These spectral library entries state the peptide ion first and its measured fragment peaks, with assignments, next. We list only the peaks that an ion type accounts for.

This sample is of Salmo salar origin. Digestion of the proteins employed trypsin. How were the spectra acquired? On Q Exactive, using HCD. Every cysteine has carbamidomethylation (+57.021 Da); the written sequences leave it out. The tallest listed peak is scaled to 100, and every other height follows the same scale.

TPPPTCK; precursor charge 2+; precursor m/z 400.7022
129.102 <12> "y1-H2O"
130.086 <6> "y1-NH3"
147.113 <6> "y1"
167.118 <2> "PP-CO internal"
171.113 <93> "a2"
181.097 <7> "b2-H2O"
195.113 <5> "PP internal"
199.108 <32> "b2"
253.125 <9> "y4 2+"
278.150 <3> "b3-H2O"
296.160 <5> "b3"
301.652 <42> "y5 2+"
307.144 <9> "y2"
350.178 <34> "y6 2+"
408.191 <8> "y3"
456.190 <3> "PPTC internal"
487.231 <5> "y4-H2O"
505.243 <39> "y4"
584.285 <6> "y5-H2O"
602.296 <100> "y5"
699.348 <3> "y6"
Posterior probability: 99%

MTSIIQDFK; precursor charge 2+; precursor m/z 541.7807
101.071 <12> "imm(Q)"
104.053 <100> "imm(M)"
120.081 <58> "imm(F)"
129.102 <59> "y1-H2O"
130.086 <22> "y1-NH3"
147.113 <34> "y1"
171.076 <10> "TS-H2O internal"
173.128 <29> "SI-CO internal"
189.087 <10> "TS internal"
201.123 <23> "SI internal"
205.100 <67> "a2"
215.085 <20> "b2-H2O"
216.098 <10> "QD-CO internal"
233.095 <44> "b2"
242.149 <14> "IQ internal"
244.092 <14> "QD internal"
276.170 <8> "y2-H2O"
294.180 <53> "y2"
302.117 <33> "b3-H2O"
314.208 <6> "SII internal"
357.174 <24> "IQD internal"
409.207 <24> "y3"
519.257 <21> "y4-H2O"
520.241 <17> "y4-NH3"
537.263 <15> "y4"
650.350 <58> "y5"
763.429 <15> "y6"
850.464 <45> "y7"
951.511 <26> "y8"
Posterior probability: 99%

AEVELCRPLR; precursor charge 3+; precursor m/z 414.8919
102.055 <36> "imm(E)"
112.087 <5> "imm(R-NH3)"
133.043 <4> "imm(C(cam))"
158.092 <3> "y1-NH3"
173.092 <74> "a2"
175.119 <30> "y1"
201.087 <39> "b2"
201.123 <19> "EV-CO internal"
211.108 <3> "EV-H2O internal"
229.118 <17> "EV internal"
271.182 <2> "y4 2+"
342.684 <3> "y5-NH3 2+"
351.197 <4> "y5 2+"
368.231 <3> "y3-NH3"
385.255 <17> "y3"
399.225 <6> "y6-NH3 2+"
407.739 <37> "y6 2+"
463.256 <7> "y7-H2O 2+"
463.751 <3> "y7-NH3 2+"
472.259 <39> "y7 2+"
521.795 <100> "y8 2+"
524.329 <4> "y4-NH3"
577.311 <14> "y9-H2O 2+"
586.315 <34> "y9 2+"
684.355 <6> "y5-NH3"
797.448 <10> "y6-NH3"
926.486 <5> "y7-NH3"
Posterior probability: 99%

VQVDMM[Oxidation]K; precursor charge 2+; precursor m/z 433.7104
104.054 <37> "imm(M)"
129.103 <75> "y1-H2O"
130.087 <18> "y1-NH3"
147.113 <20> "y1"
200.140 <18> "a2"
211.108 <75> "b2-NH3"
228.135 <100> "b2"
230.151 <27> "y2-CH4SO"
294.148 <41> "y2"
346.146 <10> "VDM internal"
361.190 <41> "y3-CH4SO"
375.171 <59> "y6-H2O 2+"
425.191 <47> "y3"
476.219 <39> "y4-CH4SO"
493.181 <11> "VDMM[Oxidation] internal"
540.214 <38> "y4"
575.288 <73> "y5-CH4SO"
639.281 <68> "y5"
750.318 <23> "y6-NH3"
767.341 <12> "y6"
Posterior probability: 95%

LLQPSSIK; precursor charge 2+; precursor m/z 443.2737
101.071 <35> "imm(Q)"
129.102 <26> "y1-H2O"
130.086 <10> "y1-NH3"
147.112 <17> "y1"
173.128 <5> "SI-CO internal"
185.091 <5> "PS internal"
199.180 <100> "a2"
201.123 <3> "SI internal"
227.175 <23> "b2"
242.149 <10> "LQ internal"
254.113 <11> "PSS-H2O internal"
260.197 <9> "y2"
272.125 <10> "PSS internal"
321.184 <24> "y6-H2O 2+"
339.202 <3> "LQP internal"
347.229 <9> "y3"
355.234 <3> "b3"
385.208 <5> "PSSI internal"
416.251 <2> "y4-H2O"
434.260 <13> "y4"
531.313 <66> "y5"
641.361 <23> "y6-H2O"
642.346 <44> "y6-NH3"
659.372 <9> "y6"
772.457 <10> "y7"
Posterior probability: 99%

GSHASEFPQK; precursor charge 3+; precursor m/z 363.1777
102.055 <6> "imm(E)"
110.071 <20> "imm(H)"
120.081 <100> "imm(F)"
129.102 <14> "y1-H2O"
130.086 <6> "y1-NH3"
147.113 <12> "y1"
186.616 <17> "y3 2+"
198.124 <8> "PQ-CO internal"
209.104 <4> "HA internal"
225.097 <3> "SH internal"
226.119 <31> "PQ internal"
257.161 <10> "y2-H2O"
258.144 <15> "y2-NH3"
264.109 <3> "b3-H2O"
275.171 <7> "y2"
276.114 <3> "b6-H2O 2+"
282.120 <12> "b3"
353.157 <6> "b4"
372.224 <40> "y3"
422.177 <5> "b5-H2O"
440.184 <5> "b5"
519.293 <5> "y4"
551.219 <9> "b6-H2O"
569.230 <7> "b6"
Posterior probability: 99%